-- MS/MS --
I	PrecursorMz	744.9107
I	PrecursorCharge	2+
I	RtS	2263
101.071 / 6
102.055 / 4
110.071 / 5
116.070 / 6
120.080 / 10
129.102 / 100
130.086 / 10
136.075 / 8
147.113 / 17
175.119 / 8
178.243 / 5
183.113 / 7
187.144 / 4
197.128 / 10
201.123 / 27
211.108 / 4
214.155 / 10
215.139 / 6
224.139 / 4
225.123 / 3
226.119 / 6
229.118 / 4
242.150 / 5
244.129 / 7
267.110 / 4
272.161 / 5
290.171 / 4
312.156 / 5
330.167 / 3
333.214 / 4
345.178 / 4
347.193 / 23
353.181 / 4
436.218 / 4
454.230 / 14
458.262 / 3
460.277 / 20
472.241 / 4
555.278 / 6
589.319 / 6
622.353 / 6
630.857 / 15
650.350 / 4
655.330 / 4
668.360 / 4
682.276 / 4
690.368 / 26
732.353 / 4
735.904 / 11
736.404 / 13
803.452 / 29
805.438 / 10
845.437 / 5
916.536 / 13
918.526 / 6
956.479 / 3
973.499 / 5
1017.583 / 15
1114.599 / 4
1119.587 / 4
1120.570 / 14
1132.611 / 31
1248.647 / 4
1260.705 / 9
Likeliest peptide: EVKDTIITELGE(me)K
Confidence in the match: very likely, 90%
Alternative assignments: none
Modifications: methylation on E12; Elemental formula: C65H113N15O24; Calculated mass: 1487.8083 Da; Error: -1.0 ppm; Explained intensity: 72%; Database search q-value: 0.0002; Order not shown by the fragments: E1-V2
Fragment ions: 102.055: a1+, 129.102: y1-H2O+, 130.086: y1-NH3+, 147.113: y1+, 187.144: internal TI-CO, 197.128: internal TI-H2O, 201.123: a2+, 211.108: b2-H2O+, 215.139: internal TI, 229.118: b2+, 244.129: internal KD, 272.161: y2-H2O+, 290.171: y2+, 330.167: y3-NH3+, 345.178: internal KDT, 347.193: y3+, 454.230: b4-H2O+, 458.262: internal KDTI, 460.277: y4+, 472.241: b4+, 555.278: b5-H2O+, 589.319: y5+, 630.857: y11++, 668.360: b6-H2O+, 690.368: y6+, 735.904: precursor-H2O++, 736.404: precursor-NH3++, 803.452: y7+, 916.536: y8+, 1017.583: y9+, 1114.599: y10-H2O+, 1132.611: y10+, 1260.705: y11+

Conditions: Species sampled: Prevotella intermedia ATCC 25611 = DSM 20706. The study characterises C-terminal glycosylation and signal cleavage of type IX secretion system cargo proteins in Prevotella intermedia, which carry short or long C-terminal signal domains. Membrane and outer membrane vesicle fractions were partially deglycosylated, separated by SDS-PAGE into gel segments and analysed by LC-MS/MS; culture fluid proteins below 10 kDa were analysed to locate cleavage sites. The sample: strain: ATCC 25611; medium: brain-heart infusion and tryptic soy broth with hemin, vitamin K and cysteine; time: 24 h growth. Digestion protease: trypsin. Note that the instrument was Orbitrap Fusion Lumos.